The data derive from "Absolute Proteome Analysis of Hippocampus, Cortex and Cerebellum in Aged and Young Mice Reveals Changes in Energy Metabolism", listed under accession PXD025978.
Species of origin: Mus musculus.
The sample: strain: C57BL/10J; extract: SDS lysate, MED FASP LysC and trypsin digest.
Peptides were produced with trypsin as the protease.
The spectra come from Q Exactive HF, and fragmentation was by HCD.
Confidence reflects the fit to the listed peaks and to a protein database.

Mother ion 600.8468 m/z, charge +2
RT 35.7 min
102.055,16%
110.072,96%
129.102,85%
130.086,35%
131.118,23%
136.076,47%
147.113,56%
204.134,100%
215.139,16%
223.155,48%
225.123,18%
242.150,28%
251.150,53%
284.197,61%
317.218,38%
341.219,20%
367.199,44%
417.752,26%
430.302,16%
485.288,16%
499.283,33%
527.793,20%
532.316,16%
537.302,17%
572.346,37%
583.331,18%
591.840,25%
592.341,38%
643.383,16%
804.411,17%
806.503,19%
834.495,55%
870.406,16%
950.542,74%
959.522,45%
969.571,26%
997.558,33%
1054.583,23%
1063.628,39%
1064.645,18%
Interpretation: HLGRSLGLYGK - 0.99
Monoisotopic mass: 1199.6775 Da
Bond coverage: 6 of 10
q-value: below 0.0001
Precursor neutral mass: 1199.679 Da
Order not fixed by the main ion series: G3-L6, G7-L8
Annotated peaks:
102.055,16% "?"
110.072,96% "imm(H)"
129.102,85% "y1-H2O"
130.086,35% "y1-NH3"
131.118,23% "?"
136.076,47% "imm(Y)"
147.113,56% "y1"
204.134,100% "y2"
215.139,16% "?"
223.155,48% "a2"
225.123,18% "?"
242.150,28% "?"
251.150,53% "b2"
284.197,61% "int(LGL)"
317.218,38% "?"
341.219,20% "?"
367.199,44% "y3"
417.752,26% "b8++"
430.302,16% "?"
485.288,16% "?"
499.283,33% "b9++"
527.793,20% "b10++"
532.316,16% "y10++"
537.302,17% "y5"
572.346,37% "?"
583.331,18% "?"
591.840,25% "p-H2O++"
592.341,38% "?"
643.383,16% "?"
804.411,17% "?"
806.503,19% "a8"
834.495,55% "b8"
870.406,16% "?"
950.542,74% "y9"
959.522,45% "?"
969.571,26% "?"
997.558,33% "b9"
1054.583,23% "b10"
1063.628,39% "y10"
1064.645,18% "?"